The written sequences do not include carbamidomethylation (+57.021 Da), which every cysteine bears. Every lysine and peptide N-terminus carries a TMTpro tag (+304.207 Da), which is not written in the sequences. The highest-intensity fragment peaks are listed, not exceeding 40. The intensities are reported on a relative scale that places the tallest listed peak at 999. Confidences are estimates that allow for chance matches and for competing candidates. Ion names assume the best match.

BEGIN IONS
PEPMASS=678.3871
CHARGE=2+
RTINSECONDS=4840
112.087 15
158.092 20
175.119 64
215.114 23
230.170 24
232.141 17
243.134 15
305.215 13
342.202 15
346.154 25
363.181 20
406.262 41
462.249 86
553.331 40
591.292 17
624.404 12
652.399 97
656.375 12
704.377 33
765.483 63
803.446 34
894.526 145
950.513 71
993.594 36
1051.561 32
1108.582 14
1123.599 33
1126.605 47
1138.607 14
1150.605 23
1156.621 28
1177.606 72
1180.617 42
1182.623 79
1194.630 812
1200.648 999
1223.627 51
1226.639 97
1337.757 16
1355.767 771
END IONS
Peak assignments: 112.09: Imm-R-NH3, 158.09: y1-NH3, 175.12: y1, 215.11: y2-NH3, 232.14: y2, 305.22: intact tag, 342.20: VLE internal, 346.15: y3-NH3, 363.18: y3, 406.26: b1, 462.25: y4, 553.33: b2, 591.29: y5, 624.40: a3, 652.40: b3, 704.38: y6, 765.48: b4, 803.45: y7, 894.53: b5, 950.51: y8, 993.59: b6, 1355.77: p
Sequence: TFVLEVMGR
Probability: 99%
PTMs: only the fixed ones | Share of listed intensity explained: 41% | Bond coverage: 8 of 8 | Measured neutral mass: 1354.760 Da

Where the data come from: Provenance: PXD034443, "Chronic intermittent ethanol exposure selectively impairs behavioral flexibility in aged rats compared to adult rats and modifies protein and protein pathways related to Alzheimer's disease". Derived from Rattus norvegicus. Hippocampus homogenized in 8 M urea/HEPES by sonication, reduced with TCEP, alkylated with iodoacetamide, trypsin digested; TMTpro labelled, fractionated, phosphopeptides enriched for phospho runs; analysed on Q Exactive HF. Sample conditions: material: hippocampus; time: young adult (8 weeks old at start); tmt mix: ethanol gavage and water gavage rats; fraction: 14. Proteins were cut into peptides with trypsin. Recorded on Q Exactive HF.